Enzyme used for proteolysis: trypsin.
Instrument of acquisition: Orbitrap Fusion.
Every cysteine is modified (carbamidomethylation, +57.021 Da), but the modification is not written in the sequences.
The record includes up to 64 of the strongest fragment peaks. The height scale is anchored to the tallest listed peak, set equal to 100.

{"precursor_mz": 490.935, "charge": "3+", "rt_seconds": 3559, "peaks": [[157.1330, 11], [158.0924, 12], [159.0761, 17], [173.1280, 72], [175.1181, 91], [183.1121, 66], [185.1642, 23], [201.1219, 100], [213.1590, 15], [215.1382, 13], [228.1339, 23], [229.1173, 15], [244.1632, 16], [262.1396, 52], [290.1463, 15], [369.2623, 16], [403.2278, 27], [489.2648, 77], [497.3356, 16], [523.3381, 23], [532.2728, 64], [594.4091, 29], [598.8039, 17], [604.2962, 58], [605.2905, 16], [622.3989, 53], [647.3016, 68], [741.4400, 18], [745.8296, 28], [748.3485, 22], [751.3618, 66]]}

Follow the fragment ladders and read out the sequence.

A precursor at m/z 490.935 with charge 3+ means a neutral mass of 1469.783 Da.

y-ion ladder, read starting at the C-terminus, from H2O plus a proton (19.018):
y1 175.1181: +156.1003 = R
y2 290.1463: +115.0282 = D
y3 403.2278: +113.0815 = L/I
y4 532.2728: +129.0450 = E
y5 647.3016: +115.0288 = D
y6 748.3485: +101.0469 = T
The whole peptide (MH+) lies 722.44 above the last y ion, matching an open gap

We read the b series from the N-terminus, starting from a proton (1.007):
b2 213.1590: +212.1517 = a gap consistent with L/I + V
b3 369.2623: +156.1033 = R
b5 523.3381: +154.0758 = a gap consistent with G + P
b6 622.3989: +99.0608 = V

b 622.3989 plus y 748.3485 differs from the neutral mass plus two protons by 101.05 = T

Together the steps give [gap 212.1517]R[gap 154.0758]VTTDELDR, with each open stretch written as its mass. Any L could be I.

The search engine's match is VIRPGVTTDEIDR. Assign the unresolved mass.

VI accounts for the 212.1517 gap (calc. 212.152).
PG accounts for the 154.0758 gap (calc. 154.074).
The peptide's calculated mass is 1469.784 Da.

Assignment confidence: 99%
Assignments: 158.0924 y1-NH3; 175.1181 y1; 185.1642 a2; 213.1590 b2; 290.1463 y2; 369.2623 b3; 403.2278 y3; 523.3381 b5; 532.2728 y4; 594.4091 a6; 622.3989 b6; 647.3016 y5; 748.3485 y6